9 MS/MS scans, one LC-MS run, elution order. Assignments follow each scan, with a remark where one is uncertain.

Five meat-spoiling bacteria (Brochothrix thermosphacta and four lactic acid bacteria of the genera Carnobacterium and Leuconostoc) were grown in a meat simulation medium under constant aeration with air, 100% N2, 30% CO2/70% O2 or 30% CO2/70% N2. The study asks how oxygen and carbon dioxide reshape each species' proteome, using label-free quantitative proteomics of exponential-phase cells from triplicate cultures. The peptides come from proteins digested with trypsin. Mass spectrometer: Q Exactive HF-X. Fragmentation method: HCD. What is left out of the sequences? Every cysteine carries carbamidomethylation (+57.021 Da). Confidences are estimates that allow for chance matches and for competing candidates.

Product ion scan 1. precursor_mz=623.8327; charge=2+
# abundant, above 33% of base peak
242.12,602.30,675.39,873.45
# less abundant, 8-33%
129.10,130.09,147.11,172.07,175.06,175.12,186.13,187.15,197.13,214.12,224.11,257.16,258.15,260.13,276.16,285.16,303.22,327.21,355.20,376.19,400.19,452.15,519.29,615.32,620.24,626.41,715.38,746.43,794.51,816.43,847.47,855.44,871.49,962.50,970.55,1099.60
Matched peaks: 129.10 y1-H2O, 130.09 y1-NH3, 147.11 y1, 172.07 b2, 257.16 a3, 258.15 GVT internal, 285.16 b3, 303.22 y2, 400.19 b4, 519.29 y4, 615.32 precursor-NH3^2, 675.39 y6, 746.43 y7, 847.47 y8, 962.50 y9
First choice: [Carbamyl]-GALDTAGVTDRK - fairly high, 85%
Modified residues: carbamylation on the N-terminus
Mass error: +15.6 ppm
Cleavages seen: 8 of 11
Neutral mass: 1245.651 Da
Order not fixed by the main ion series: G1-A2, G7-V8, T9-D10

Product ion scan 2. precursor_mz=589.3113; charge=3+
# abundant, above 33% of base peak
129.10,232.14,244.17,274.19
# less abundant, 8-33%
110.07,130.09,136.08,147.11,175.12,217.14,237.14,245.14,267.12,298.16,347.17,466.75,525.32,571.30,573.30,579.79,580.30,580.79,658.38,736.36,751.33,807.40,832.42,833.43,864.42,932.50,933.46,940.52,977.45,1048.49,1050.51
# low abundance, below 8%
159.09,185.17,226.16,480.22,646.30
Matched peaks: 110.07 immonium H, 136.08 immonium Y, 175.12 y1, 232.14 y2, 237.14 b2-NH3, 573.30 y5, 658.38 b5, 736.36 y6, 807.40 y7, 940.52 b8-H2O
First choice: RPIYQQTAAYGHFGR with an M+1 precursor - fairly high, 90%
Modified residues: none
Cleavages seen: 6 of 14
Neutral mass: 1764.912 Da (M+1 peak)
Order not fixed by the main ion series: R1-Q5, Q6-A8, G11-F13

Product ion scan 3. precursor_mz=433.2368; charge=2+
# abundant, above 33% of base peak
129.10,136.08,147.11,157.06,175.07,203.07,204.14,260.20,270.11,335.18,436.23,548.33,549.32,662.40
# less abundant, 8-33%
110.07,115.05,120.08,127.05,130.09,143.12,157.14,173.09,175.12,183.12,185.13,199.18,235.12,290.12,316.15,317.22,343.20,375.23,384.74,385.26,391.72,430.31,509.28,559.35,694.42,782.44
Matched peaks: 129.10 y1-H2O, 130.09 y1-NH3, 147.11 y1, 175.07 a2, 203.07 b2, 204.14 y2, 290.12 TMG internal, 316.15 b3, 335.18 y3, 436.23 y4, 549.32 y5, 662.40 y6
First choice: SDLITMGK with an M+1 precursor - high, 99%
Modified residues: none
Cleavages seen: 6 of 7
Neutral mass: 864.459 Da (M+1 peak)
Order not fixed by the main ion series: S1-D2

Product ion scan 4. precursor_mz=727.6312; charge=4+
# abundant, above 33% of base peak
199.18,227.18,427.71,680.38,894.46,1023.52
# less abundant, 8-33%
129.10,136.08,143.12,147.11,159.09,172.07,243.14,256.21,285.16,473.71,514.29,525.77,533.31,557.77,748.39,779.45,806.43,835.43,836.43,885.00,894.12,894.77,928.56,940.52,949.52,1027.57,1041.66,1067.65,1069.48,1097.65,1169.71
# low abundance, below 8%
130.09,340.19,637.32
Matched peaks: 129.10 y1-H2O, 130.09 y1-NH3, 147.11 y1, 199.18 a2, 227.18 b2, 340.19 PLE internal, 514.29 y9^2, 806.43 y14^2, 1027.57 y9
First choice: LLSANNIHSVDMPLEMNPHTAFDLVK with an M+1 precursor - low, 55%
Neutral mass: 2906.496 Da (M+1 peak)

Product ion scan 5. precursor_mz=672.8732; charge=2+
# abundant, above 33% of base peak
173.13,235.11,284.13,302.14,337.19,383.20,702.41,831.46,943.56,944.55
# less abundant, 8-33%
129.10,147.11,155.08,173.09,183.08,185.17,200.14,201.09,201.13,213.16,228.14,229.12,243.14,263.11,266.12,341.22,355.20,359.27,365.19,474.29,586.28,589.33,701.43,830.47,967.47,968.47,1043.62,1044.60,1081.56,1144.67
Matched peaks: 129.10 y1-H2O, 147.11 y1, 173.09 a2, 173.13 TV-CO internal, 183.08 b2-H2O, 185.17 VL-CO internal, 201.09 b2, 201.13 TV internal, 213.16 VL internal, 243.14 LE internal, 284.13 b3-H2O, 302.14 b3, 359.27 y3, 383.20 b4-H2O, 589.33 y5, 702.41 y6, 831.46 y7, 944.55 y8, 968.47 b9-H2O, 1043.62 y9, 1081.56 b10-H2O, 1144.67 y10
First choice: EATVLELN[Deamidated]DLVK - high, 99%
Modified residues: deamidation on N8
Mass error: +10.0 ppm
Cleavages seen: 8 of 11
Neutral mass: 1343.732 Da
Order not fixed by the main ion series: E1-A2, N8-D9, L10-V11

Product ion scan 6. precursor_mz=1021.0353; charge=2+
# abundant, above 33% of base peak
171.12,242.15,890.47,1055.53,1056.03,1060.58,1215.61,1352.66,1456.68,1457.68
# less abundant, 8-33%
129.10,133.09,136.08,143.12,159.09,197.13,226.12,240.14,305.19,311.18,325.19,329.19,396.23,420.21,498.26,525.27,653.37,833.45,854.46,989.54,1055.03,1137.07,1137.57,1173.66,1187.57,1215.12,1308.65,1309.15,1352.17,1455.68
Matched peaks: 129.10 y1-H2O, 136.08 immonium Y, 305.19 y3, 420.21 y4, 833.45 y9, 854.46 y17-H2O^2, 890.47 y10, 989.54 y11, 1060.58 y12, 1173.66 y13
First choice: AENYEFLLAVGGGSVIDGTK with an M+1 precursor - fairly high, 90%
Modified residues: none
Cleavages seen: 7 of 19
Neutral mass: 2040.056 Da (M+1 peak)
Order not fixed by the main ion series: A1-L7, G12-I16, G18-K20

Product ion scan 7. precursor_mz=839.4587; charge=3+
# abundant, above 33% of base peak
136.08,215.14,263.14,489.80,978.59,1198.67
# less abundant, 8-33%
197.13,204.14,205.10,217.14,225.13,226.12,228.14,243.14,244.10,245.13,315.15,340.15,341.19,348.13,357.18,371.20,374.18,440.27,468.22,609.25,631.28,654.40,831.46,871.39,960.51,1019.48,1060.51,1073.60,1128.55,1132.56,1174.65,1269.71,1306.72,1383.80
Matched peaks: 136.08 immonium Y, 204.14 y2, 215.14 a2, 225.13 b2-H2O, 226.12 PQ internal, 228.14 QV internal, 243.14 b2, 244.10 DQ internal, 340.15 b3-H2O, 357.18 LDQ internal, 371.20 LDAA internal, 440.27 y4, 468.22 b4-H2O, 489.80 y9^2, 631.28 b5-H2O, 654.40 y6, 978.59 y9, 1019.48 b9, 1132.56 b10, 1198.67 y11, 1269.71 y12
First choice: ELDQYLDAALLAGYPQVTIVHGK with an M+2 precursor - fairly high, 90%
Modified residues: none
Cleavages seen: 9 of 22
Neutral mass: 2515.354 Da (M+2 peak)
Order not fixed by the main ion series: E1-L2, D3-A9, G13-Y14, P15-V17, T18-I19, V20-H21, G22-K23

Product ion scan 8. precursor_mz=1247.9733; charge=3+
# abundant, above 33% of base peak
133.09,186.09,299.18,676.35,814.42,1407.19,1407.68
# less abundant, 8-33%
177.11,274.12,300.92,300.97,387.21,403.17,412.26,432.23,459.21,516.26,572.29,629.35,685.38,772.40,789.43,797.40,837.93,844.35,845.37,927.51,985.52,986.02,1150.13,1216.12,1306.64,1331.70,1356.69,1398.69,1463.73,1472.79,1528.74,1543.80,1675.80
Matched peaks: 186.09 b2, 274.12 LC internal, 299.18 b3, 387.21 LLC internal, 403.17 CLE internal, 412.26 b4, 432.23 y4, 516.26 LCLE internal, 572.29 b5, 676.35 y6, 685.38 b6, 772.40 y14^2, 789.43 y7, 797.40 b7-NH3, 814.42 b7, 837.93 y15^2, 927.51 b8, 985.52 y18^2, 986.02 y18^2 M+1, 1331.70 y12, 1398.69 y25-NH3^2, 1407.19 y25^2, 1407.68 y25^2 M+1, 1463.73 y26^2, 1543.80 y14
First choice: GQLLCLEIPEETSNWPVVMPDGEKDIIPFNNGK with an M+2 precursor - fairly high, 85%
Modified residues: only the fixed ones
Cleavages seen: 14 of 32
Neutral mass: 3740.898 Da (M+2 peak)
Order not fixed by the main ion series: G1-Q2, P9-W15, P16-V18, P20-D21, G22-I26, P28-F29, N30-K33

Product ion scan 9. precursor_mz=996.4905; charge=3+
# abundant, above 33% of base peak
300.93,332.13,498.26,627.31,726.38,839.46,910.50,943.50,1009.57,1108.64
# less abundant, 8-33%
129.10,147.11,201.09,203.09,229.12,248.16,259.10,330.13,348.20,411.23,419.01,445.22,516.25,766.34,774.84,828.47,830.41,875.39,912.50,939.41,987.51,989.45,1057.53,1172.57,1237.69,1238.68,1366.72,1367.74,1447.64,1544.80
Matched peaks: 129.10 y1-H2O, 147.11 y1, 201.09 AE internal, 203.09 b2, 229.12 EV internal, 248.16 y2, 259.10 EE internal, 330.13 AEE internal, 332.13 b3, 411.23 y3, 445.22 b4, 498.26 y4, 516.25 b5, 627.31 y5, 726.38 y6, 766.34 b14-NH3^2, 774.84 b14^2, 830.41 b8, 839.46 y7, 910.50 y8, 939.41 b17^2, 943.50 b9, 1009.57 y9, 1108.64 y10, 1172.57 b11, 1237.69 y11, 1366.72 y12, 1447.64 b13
First choice: MAELADKAINDCDTAEEVVALVESYTK with an M+2 precursor - high, 99%
Modified residues: only the fixed ones
Cleavages seen: 21 of 26
Neutral mass: 2986.450 Da (M+2 peak)
Order not fixed by the main ion series: M1-A2, D6-A8, N10-D11, C12-D13